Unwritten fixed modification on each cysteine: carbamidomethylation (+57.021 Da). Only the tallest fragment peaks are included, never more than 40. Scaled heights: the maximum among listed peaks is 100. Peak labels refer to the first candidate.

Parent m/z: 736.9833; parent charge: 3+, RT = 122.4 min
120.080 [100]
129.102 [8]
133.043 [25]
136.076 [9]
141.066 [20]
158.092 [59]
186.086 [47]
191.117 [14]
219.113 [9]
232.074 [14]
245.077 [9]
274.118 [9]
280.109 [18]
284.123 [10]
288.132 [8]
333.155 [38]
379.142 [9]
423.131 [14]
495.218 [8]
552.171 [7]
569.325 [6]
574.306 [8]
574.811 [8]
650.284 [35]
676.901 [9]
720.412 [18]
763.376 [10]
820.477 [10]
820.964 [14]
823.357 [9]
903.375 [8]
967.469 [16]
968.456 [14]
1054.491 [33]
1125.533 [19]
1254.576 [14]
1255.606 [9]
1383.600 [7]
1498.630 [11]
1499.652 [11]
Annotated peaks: 120.080 [imm(F)], 133.043 [imm(C(cam))], 158.092 [a2], 186.086 [b2], 191.117 [internal-AF-CO], 219.113 [internal-AF], 232.074 [internal-AC], 245.077 [internal-DE], 333.155 [b3], 379.142 [internal-FAC], 423.131 [internal-CFD], 495.218 [y4-H2O], 552.171 [internal-CFDE], 650.284 [y5], 763.376 [y6], 823.357 [y14^2], 903.375 [y15^2], 967.469 [y8], 1054.491 [y9], 1125.533 [y10], 1254.576 [y11], 1383.600 [y12], 1498.630 [y13]
Best candidate: NAFACFDEEASGFIHEDHL
Conf.: very strong, 99%
Chemical formula: C97H133N25O33S
Calculated mass: 2207.9218 Da
Precursor error: +2.8 ppm
Cleavages seen: 12 of 18
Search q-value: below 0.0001
Source protein: Myosin regulatory light polypeptide 9 (MYL9, P24844)
Taxon: Homo sapiens
Stretches of unproven order: N1-A2, G12-F13, H15-L19

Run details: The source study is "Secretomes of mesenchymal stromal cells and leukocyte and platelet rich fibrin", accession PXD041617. Sampled organism(s): Homo sapiens. Digestion was done with trypsin. Run on LTQ Orbitrap Elite, fragmented with HCD.